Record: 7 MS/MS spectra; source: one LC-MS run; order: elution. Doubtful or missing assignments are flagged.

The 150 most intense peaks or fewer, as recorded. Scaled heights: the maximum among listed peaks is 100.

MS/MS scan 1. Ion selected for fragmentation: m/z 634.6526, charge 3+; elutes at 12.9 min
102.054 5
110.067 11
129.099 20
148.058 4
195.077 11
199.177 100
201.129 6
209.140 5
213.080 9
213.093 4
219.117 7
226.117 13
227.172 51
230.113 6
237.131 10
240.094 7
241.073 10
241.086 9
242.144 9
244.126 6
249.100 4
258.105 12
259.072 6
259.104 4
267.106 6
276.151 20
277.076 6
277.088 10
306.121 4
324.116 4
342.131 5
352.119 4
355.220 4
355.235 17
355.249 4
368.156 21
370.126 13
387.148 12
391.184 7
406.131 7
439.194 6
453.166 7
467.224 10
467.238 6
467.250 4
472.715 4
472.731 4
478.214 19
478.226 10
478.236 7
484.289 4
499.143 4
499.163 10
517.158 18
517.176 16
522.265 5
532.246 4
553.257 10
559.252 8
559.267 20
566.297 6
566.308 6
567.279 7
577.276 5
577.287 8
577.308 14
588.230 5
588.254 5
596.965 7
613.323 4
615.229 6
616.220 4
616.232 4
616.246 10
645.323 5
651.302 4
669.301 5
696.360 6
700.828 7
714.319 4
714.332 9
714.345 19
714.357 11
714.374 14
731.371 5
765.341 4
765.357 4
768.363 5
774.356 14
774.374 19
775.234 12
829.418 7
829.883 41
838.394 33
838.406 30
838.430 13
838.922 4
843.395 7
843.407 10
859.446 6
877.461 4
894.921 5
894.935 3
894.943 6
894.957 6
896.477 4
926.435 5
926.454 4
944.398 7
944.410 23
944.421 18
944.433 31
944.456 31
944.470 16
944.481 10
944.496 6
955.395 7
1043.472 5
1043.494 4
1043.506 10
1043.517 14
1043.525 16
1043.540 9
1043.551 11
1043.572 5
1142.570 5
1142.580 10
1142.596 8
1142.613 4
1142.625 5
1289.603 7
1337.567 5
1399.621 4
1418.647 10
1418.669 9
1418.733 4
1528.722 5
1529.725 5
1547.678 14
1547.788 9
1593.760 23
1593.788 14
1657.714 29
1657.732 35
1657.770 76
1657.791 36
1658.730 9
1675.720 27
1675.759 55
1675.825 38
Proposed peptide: IIQEEM[+15.9949]VVTEHVSDKE
Confidence: 99%
Also possible: none close
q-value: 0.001
Assigned peaks:
E immonium: 102.054
y1: 148.058
a2: 199.177
b2: 227.172
y2: 276.151
b3: 355.235
internal TEH: 368.156
internal QEE: 387.148
y3: 391.184
internal EEM[+15.9949]: 406.131
internal HVSD: 439.194
internal VTEH: 467.224
b4-NH3: 467.238
y8++: 472.715
y4: 478.214
b4: 484.289
y9++: 522.265
y14+++: 559.252
y5-H2O: 559.267
y5: 577.287
b5: 613.323
y11++: 645.323
b6-CH4SO: 696.360
y12-H2O++: 700.828
y6: 714.345
y13-H2O++: 765.341
y13++: 774.356
y14-NH3++: 829.883
y14++: 838.394
y7: 843.395
b7: 859.446
y15++: 894.943
y8-H2O: 926.435
y8: 944.433
y9: 1043.506
y10: 1142.570
y11: 1289.603
y12: 1418.647
y13-H2O: 1529.725
y13: 1547.678
y14-H2O: 1657.732
y14-H2O isotope: 1658.730
y14: 1675.759

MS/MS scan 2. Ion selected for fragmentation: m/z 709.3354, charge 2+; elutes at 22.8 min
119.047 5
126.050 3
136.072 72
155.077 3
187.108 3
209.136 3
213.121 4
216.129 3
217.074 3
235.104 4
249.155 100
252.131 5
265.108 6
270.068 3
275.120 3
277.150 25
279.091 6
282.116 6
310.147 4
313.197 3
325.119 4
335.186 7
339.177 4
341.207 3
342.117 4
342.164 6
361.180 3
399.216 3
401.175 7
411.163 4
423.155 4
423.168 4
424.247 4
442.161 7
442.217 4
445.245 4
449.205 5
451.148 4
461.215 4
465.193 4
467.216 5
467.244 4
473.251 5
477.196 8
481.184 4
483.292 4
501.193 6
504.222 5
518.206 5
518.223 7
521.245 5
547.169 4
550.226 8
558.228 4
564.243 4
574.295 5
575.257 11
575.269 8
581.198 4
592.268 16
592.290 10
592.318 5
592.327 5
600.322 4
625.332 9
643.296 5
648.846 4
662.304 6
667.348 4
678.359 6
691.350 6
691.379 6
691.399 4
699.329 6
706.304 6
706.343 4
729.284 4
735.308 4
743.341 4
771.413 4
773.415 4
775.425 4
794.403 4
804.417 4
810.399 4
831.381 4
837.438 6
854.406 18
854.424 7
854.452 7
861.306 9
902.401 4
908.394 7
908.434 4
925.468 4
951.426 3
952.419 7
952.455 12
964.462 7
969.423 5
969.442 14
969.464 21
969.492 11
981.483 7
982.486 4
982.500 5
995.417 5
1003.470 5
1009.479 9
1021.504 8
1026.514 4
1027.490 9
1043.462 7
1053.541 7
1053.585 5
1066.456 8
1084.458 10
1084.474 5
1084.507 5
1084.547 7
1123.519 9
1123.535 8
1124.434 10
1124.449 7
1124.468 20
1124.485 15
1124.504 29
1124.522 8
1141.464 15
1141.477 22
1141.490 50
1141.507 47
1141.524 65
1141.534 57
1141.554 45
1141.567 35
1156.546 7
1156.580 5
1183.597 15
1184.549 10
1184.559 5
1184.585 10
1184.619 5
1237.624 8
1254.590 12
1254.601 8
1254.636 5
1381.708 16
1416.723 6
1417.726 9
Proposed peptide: YLGDDYVRAMTN
Confidence: 99%
Also possible: none close
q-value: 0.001
Assigned peaks:
a1: 136.072
a2: 249.155
b2: 277.150
internal LGDD: 401.175
b4: 449.205
internal GDDY: 451.148
b5: 564.243
y5-H2O: 574.295
y5-NH3: 575.257
y5: 592.290
b11++: 643.296
y6: 691.350
y7: 854.424
y8-H2O: 951.426
y8-NH3: 952.419
b8-H2O: 964.462
y8: 969.442
b8: 982.500
b9: 1053.541
y9-H2O: 1066.456
y9: 1084.474
y10-H2O: 1123.519
y10-NH3: 1124.468
y10: 1141.490
a10: 1156.546
b10: 1184.549
y11: 1254.590

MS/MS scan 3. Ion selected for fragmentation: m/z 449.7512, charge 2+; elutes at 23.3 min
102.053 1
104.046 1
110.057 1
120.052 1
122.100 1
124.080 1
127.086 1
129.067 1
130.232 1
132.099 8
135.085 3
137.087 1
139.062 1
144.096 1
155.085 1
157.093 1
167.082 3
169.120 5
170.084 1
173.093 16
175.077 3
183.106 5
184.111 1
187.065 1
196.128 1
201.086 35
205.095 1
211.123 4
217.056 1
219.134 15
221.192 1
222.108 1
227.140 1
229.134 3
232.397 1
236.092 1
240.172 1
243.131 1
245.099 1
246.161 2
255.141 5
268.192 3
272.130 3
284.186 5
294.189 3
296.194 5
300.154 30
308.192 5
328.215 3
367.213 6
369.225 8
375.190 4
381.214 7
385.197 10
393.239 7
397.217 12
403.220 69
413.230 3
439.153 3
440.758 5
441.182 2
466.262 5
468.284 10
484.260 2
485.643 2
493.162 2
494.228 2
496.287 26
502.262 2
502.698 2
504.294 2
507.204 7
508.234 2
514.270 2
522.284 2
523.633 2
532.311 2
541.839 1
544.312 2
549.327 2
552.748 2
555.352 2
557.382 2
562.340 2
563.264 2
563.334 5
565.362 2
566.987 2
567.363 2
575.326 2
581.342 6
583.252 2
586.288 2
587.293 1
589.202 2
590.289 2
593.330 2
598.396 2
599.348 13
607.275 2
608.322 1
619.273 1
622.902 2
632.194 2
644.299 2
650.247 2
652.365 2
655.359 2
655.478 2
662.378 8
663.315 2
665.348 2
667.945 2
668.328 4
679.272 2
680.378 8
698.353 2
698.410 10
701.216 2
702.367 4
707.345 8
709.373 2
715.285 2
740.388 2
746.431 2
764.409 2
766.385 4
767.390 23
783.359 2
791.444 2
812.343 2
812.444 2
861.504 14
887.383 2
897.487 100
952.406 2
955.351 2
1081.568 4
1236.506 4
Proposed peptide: AEVPVPSSL
Confidence: 99%
Also possible: none close
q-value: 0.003
Assigned peaks:
E immonium: 102.053
y1: 132.099
a2: 173.093
b2: 201.086
y2: 219.134
internal VPV: 296.194
b3: 300.154
internal PVPS: 381.214
y4-H2O: 385.197
b4: 397.217
y4: 403.220
p-H2O++: 440.758
a5: 468.284
y5-H2O: 484.260
b5: 496.287
b6-H2O: 575.326
y6-H2O: 581.342
b6: 593.330
y6: 599.348
a7: 652.365
b7-H2O: 662.378
b7: 680.378
y7: 698.410
b8: 767.390

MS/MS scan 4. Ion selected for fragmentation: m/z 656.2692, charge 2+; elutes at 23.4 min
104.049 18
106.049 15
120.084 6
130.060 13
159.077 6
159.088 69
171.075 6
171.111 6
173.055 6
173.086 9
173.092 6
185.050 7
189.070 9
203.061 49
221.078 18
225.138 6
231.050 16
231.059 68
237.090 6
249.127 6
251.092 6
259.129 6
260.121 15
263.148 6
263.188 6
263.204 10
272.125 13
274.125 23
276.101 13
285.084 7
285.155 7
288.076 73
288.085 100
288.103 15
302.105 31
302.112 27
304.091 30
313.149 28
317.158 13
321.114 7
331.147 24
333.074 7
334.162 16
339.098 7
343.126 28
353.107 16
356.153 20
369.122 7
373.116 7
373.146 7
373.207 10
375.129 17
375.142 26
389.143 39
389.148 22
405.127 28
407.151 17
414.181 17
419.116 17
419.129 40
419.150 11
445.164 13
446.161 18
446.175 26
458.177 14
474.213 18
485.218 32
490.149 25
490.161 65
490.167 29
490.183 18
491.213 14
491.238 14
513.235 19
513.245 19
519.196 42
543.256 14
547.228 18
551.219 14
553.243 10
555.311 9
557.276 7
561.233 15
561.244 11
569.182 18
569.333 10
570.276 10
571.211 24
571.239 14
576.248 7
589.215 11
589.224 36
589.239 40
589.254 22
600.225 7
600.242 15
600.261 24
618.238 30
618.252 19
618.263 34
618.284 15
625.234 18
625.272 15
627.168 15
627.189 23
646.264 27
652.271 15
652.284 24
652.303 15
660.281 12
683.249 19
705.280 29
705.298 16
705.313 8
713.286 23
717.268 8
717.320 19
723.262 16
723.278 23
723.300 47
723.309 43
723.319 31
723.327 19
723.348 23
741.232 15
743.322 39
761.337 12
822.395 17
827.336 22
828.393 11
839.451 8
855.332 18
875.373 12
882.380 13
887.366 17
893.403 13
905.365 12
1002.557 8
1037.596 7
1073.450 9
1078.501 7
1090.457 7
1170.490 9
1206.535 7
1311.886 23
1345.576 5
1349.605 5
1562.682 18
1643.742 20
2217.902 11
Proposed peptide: DDGMAVATGSWDS
Confidence: 99%
Also possible: none close
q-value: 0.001
Assigned peaks:
y1: 106.049
a2: 203.061
y2: 221.078
b2: 231.059
b3: 288.085
internal GSW: 331.147
internal DGMA: 375.142
y3-H2O: 389.148
y3: 407.151
b4: 419.129
internal GSWD: 446.175
b5: 490.161
y5: 551.219
a6: 561.233
b6-H2O: 571.211
b6: 589.224
y6: 652.271
b7: 660.281
y7-H2O: 705.280
y7: 723.300
b8-H2O: 743.322
b8: 761.337
y8: 822.395
y9-H2O: 875.373
b10-H2O: 887.366
y9: 893.403
b10: 905.365
b11-H2O: 1073.450

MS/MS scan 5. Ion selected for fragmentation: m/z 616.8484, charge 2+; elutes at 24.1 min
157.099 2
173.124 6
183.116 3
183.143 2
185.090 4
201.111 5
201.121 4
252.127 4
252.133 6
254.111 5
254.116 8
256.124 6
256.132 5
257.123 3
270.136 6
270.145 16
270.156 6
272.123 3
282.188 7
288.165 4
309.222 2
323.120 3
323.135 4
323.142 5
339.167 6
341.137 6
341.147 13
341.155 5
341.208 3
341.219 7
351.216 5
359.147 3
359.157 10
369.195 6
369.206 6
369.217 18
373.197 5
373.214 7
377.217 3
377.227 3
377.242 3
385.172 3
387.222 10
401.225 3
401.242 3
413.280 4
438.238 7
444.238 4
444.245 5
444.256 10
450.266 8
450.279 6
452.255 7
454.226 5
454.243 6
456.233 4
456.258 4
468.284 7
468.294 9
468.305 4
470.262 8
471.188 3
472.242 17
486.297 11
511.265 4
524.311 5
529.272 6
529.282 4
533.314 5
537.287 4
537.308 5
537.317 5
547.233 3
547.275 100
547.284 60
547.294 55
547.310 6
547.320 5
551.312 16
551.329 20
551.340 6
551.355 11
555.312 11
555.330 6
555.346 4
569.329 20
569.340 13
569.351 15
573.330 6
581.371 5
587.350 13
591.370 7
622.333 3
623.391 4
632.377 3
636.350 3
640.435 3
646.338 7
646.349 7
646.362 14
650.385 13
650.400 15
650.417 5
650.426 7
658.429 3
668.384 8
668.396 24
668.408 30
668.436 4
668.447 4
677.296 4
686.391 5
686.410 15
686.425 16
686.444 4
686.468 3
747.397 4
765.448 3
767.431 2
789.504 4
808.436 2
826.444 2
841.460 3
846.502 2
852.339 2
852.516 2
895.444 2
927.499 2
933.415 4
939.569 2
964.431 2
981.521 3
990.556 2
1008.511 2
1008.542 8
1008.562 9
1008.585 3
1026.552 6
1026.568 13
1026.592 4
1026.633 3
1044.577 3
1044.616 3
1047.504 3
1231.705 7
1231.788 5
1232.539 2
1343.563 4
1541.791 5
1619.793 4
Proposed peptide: LSSVVTVPSSSLG
Confidence: 99%
Also possible: none close
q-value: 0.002
Assigned peaks:
a2: 173.124
b2-H2O: 183.116
b2: 201.121
internal PSS-H2O: 254.116
b3-H2O: 270.145
internal PSS: 272.123
b3: 288.165
internal PSSS: 359.157
b4-H2O: 369.217
internal SSVV: 373.214
b4: 387.222
b5-H2O: 468.284
internal PSSSL: 472.242
b5: 486.297
y6-H2O: 529.272
y6: 547.275
b6-H2O: 569.329
b6: 587.350
y7: 646.338
b7-H2O: 668.396
b7: 686.410
y8: 747.397
b8-H2O: 765.448
b9-H2O: 852.516
y10-H2O: 927.499
b11-H2O: 1026.552
b11: 1044.577

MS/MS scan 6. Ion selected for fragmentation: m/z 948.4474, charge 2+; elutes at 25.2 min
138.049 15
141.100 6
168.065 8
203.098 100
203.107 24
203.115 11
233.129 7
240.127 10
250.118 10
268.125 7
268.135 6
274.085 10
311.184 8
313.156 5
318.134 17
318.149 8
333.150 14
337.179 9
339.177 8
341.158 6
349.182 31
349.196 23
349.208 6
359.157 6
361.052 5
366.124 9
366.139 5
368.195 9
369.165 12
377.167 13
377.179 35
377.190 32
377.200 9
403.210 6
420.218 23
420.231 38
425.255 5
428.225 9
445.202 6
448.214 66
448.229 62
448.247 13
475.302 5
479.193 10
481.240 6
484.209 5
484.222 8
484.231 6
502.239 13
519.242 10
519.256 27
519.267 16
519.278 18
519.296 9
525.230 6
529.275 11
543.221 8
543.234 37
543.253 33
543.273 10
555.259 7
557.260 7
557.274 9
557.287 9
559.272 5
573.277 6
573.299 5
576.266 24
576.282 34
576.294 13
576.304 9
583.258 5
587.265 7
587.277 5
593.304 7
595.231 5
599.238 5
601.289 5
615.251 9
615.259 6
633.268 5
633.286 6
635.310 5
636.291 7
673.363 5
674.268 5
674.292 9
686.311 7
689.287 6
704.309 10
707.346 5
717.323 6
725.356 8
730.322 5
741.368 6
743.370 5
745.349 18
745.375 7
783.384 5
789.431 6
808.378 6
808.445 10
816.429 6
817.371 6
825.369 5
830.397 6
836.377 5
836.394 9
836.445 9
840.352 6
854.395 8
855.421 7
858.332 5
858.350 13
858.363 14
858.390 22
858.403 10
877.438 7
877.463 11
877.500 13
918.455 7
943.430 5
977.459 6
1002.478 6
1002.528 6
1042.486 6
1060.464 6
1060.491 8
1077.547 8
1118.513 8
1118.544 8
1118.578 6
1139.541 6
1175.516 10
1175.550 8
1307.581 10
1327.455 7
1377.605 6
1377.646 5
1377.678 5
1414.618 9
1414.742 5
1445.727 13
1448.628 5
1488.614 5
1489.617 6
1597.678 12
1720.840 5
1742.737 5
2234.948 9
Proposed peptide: [-17.0265]-QPAPAAGPYPSMPSTAADPS
Confidence: 90%
Also possible: none close
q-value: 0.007
Assigned peaks:
y2: 203.107
y3: 318.134
internal GPY: 318.149
internal TAAD: 359.157
b4: 377.179
a5: 420.231
b5: 448.214
internal YPSM: 479.193
b6-NH3: 502.239
b6: 519.256
y6-H2O: 543.234
internal PAAGPY: 557.274
b7-NH3: 559.272
b7: 576.282
y8: 745.349
b9: 836.394
y9-H2O: 858.363
b11-H2O: 1002.478
y11-H2O: 1042.486
y11: 1060.491
y14: 1377.605
y15: 1448.628

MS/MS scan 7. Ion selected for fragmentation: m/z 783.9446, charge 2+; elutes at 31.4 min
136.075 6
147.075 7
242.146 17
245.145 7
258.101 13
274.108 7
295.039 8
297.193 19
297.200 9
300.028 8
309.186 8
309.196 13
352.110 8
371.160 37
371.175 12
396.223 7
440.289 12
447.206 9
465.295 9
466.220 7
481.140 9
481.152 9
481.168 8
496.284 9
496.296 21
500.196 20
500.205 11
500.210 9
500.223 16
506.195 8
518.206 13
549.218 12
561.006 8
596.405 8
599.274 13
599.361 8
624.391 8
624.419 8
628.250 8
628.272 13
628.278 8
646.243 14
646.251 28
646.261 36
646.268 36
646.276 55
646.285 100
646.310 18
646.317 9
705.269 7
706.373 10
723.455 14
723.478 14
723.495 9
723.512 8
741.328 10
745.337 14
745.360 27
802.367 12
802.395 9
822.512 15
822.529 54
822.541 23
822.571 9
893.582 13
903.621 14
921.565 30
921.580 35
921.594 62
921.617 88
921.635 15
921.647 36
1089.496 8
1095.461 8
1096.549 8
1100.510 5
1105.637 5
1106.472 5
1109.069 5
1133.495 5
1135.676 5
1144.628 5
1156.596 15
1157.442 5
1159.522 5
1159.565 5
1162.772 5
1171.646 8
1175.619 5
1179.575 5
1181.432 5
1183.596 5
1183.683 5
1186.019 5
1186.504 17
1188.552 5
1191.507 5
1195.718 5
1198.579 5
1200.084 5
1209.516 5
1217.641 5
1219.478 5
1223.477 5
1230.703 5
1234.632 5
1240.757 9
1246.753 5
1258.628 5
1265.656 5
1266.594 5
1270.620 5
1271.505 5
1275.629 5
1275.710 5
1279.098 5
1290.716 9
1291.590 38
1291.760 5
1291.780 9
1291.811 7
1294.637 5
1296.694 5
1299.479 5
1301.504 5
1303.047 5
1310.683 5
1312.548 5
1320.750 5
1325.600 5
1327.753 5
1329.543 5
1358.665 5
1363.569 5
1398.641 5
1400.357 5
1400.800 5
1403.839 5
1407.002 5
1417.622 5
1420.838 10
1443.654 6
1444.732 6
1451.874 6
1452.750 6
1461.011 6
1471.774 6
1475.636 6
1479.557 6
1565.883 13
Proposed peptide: KKPDPKKVQNGAEQ
Confidence: 65%
Also possible: TRRPLVVVYYSVD (10%)
Another sequence also explains some of the peaks.
Assigned peaks (first sequence):
y1: 147.075
y2-H2O: 258.101
y5-H2O: 500.210
y5: 518.206
y6-H2O: 628.272
y6: 646.276
y7: 745.337
b7: 822.512
a8: 893.582
b8: 921.594
b12: 1291.780
y12: 1310.683
b13: 1420.838

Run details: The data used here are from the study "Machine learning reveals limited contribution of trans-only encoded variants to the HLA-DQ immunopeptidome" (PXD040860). Species of origin: Homo sapiens. Conditions of this sample: run type: fraction series; strain: IHW09075; material: HLA-homozygous B lymphoblastoid cells; medium: RPMI with 15% fetal bovine serum and sodium pyruvate; extract: HLA-DQ-bound peptides (SPVL3 antibody affinity eluate); fraction: RP-HPLC fraction 20. Protease: none. The peptides were measured on TripleTOF 5600.